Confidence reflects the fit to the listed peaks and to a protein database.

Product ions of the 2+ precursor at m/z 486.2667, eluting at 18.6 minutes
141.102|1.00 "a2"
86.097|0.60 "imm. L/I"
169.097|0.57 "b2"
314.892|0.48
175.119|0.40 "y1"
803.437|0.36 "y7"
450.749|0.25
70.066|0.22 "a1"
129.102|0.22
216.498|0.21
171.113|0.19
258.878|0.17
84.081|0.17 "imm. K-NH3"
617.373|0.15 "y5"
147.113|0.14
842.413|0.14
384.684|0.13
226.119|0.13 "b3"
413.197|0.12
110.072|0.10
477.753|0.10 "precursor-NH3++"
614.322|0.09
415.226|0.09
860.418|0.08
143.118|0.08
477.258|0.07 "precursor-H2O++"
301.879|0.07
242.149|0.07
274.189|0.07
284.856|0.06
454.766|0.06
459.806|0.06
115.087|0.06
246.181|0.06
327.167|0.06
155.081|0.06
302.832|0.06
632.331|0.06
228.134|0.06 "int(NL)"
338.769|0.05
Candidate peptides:
1. [+26.0157]-AAGESNLKR | 30%
Observed mass: 970.519 Da

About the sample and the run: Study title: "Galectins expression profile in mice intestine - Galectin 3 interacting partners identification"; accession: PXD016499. The biological material was derived from Mus musculus. The study asks whether glycolipid- and galectin-driven (GL-Lect) endocytosis operates in mouse intestinal enterocytes. Galectins in jejunum enterocyte lysates were enriched with lactose beads and identified by MS. His-tagged galectin-3 bound to jejunum (versus PBS alone) was pulled down with Ni-NTA to identify its binding partners. Conditions of this sample: strain: C57BL/6; material: jejunum enterocytes. The digesting enzyme was trypsin. Peptides were fragmented with HCD.